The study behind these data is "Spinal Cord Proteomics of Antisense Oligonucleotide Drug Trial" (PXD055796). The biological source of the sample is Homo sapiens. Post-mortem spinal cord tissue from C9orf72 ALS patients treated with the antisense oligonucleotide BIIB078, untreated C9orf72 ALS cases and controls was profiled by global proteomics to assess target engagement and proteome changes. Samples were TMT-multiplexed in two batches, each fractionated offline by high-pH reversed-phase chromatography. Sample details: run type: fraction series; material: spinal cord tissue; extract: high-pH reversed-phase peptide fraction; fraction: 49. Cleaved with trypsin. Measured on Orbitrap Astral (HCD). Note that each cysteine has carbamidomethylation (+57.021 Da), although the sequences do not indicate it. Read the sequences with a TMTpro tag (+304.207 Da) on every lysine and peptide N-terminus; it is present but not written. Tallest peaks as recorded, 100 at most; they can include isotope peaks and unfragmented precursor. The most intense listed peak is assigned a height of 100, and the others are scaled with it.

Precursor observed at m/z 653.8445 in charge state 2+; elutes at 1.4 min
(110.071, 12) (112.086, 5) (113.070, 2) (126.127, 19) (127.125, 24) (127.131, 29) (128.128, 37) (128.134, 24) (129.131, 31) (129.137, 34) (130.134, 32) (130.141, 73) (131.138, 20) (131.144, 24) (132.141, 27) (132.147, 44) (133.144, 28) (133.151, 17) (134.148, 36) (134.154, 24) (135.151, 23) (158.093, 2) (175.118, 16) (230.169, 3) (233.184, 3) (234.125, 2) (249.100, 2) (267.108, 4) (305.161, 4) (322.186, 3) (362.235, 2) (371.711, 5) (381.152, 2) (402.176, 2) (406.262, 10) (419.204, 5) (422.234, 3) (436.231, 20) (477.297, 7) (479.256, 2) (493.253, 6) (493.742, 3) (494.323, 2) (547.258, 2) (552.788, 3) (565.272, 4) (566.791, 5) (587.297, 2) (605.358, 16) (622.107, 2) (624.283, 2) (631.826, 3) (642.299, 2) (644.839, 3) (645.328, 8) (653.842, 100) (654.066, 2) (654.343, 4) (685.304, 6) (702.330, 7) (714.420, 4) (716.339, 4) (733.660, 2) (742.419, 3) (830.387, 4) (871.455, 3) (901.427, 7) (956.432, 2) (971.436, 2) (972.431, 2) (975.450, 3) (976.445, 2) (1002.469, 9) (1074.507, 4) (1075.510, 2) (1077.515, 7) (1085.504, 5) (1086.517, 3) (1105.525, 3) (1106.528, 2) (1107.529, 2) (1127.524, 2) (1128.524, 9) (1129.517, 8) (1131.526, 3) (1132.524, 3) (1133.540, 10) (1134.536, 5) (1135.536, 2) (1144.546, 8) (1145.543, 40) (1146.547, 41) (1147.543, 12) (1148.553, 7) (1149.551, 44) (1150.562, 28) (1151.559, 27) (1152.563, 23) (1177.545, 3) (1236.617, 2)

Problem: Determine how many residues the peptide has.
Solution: A total of 8 residues.

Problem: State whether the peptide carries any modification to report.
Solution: No, there is none to report.

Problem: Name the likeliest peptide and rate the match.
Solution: TAQHENFR - near certain

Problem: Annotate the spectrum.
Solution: 653.842 prec^2 | 130.141 reporter ion | 132.147 reporter ion | 128.128 reporter ion | 134.148 reporter ion | 129.137 reporter ion | 130.134 reporter ion | 129.131 reporter ion | 127.131 reporter ion | 133.144 reporter ion | 132.141 reporter ion | 128.134 reporter ion | 131.144 reporter ion | 134.154 reporter ion | 127.125 reporter ion | 135.151 reporter ion | 131.138 reporter ion | 436.231 y3 | 126.127 reporter ion | 133.151 reporter ion | 175.118 y1 | 605.358 b3 | 110.071 H immonium | 406.262 b1 | 645.328 prec-NH3^2 | 702.330 y5 | 477.297 b2 | 901.427 y7 | 493.253 b6^2 | 685.304 y5-NH3 | 419.204 y3-NH3 | 371.711 b4^2 | 112.086 R-NH3 immonium | 566.791 b7^2 | 714.420 a4 | 565.272 y4 | 654.343 prec^2+i | 305.161 y2-NH3 | 830.387 y6 | 322.186 y2 | 644.839 prec-H2O^2 | 742.419 b4 | 871.455 b5 | 158.093 y1-NH3 | 381.152 internal HEN | 547.258 y4-H2O

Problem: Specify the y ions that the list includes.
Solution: y1, y2, y3, y4, y5, y6 and y7.

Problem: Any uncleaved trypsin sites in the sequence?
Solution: No site was missed.

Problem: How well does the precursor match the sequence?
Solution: The calculated m/z comes out at 653.8448, for an error of -0.5 ppm.